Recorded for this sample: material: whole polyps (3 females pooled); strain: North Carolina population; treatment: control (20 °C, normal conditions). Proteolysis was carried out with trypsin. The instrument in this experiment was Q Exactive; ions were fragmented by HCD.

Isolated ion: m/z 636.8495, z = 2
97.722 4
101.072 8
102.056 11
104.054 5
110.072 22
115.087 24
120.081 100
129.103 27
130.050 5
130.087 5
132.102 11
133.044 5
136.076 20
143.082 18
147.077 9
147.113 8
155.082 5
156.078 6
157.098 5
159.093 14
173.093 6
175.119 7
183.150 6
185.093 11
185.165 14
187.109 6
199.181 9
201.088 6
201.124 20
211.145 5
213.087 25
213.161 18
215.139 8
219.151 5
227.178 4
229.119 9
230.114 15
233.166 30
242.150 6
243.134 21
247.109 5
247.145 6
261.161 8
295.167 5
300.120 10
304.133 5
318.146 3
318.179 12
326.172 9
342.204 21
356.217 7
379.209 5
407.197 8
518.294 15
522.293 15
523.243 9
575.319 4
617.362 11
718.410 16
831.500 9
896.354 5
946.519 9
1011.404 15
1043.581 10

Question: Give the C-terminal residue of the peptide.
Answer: Lysine, i.e. K.

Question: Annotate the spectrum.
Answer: 147.113: y(1) +K | 318.179: y(3) +NG | 518.294: y(5) +TV | 617.362: y(6) +V | 718.410: y(7) +T | 831.500: y(8) +L | 946.519: y(9) +D | 1043.581: y(10) +P | 522.293: y(10)++ | 143.082: b(1) +[Carbamyl]-V | 230.114: b(2) +S | 129.103: y(1)-H2O | 130.087: y(1)-NH3 | 187.109: y(2)-NH3 | 115.087: a(1) | 300.120: SPD internal | 326.172: PDL internal

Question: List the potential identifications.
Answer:
1. [Carbamyl]-VSPDLTVTVNGK 0.85
2. none of these 0.15